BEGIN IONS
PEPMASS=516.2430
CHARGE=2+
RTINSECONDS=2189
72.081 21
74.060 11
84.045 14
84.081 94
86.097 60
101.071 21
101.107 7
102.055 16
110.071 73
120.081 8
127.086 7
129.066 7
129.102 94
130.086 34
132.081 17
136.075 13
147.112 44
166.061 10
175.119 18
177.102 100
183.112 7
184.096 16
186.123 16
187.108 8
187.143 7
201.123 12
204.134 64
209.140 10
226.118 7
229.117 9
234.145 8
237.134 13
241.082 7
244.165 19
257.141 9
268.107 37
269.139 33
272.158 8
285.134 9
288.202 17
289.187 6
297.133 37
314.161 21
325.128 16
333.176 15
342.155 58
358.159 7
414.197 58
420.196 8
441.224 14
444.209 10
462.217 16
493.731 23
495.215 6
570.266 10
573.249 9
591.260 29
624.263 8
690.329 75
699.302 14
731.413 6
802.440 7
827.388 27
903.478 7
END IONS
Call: (+57.02)-FHVEEEGK, 90%
Chemical formula: C45H66N12O16 | Error: -0.5 ppm | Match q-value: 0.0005 | Observed mass: 1030.471 Da | Residues the ladder does not order: none
Matched peaks:
a1: 177.102
y1-18: 129.102
immonium K-17: 84.081
y6: 690.329
immonium H: 110.071
y2: 204.134
y7(2+): 414.197
b2: 342.155
y1: 147.112
y1-17: 130.086
y5: 591.260
y7: 827.388
a2: 314.161
immonium V: 72.081
y4: 462.217
y2-18: 186.123
immonium E: 102.055
y3: 333.176
b5: 699.302
immonium E-18: 84.045
b3: 441.224
int. HV: 237.134
int. VE-28: 201.123
b4: 570.266
y4-18: 444.209
int. HV-28: 209.140
int. VE: 229.117
y5-18: 573.249
immonium F: 120.081
y2-17: 187.108
immonium K: 101.107
int. VEE: 358.159
int. HVEE: 495.215

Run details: Taxonomy: Mus musculus. The sample: genotype: wild type. The digestion used trypsin. Measured on Q Exactive Plus (HCD).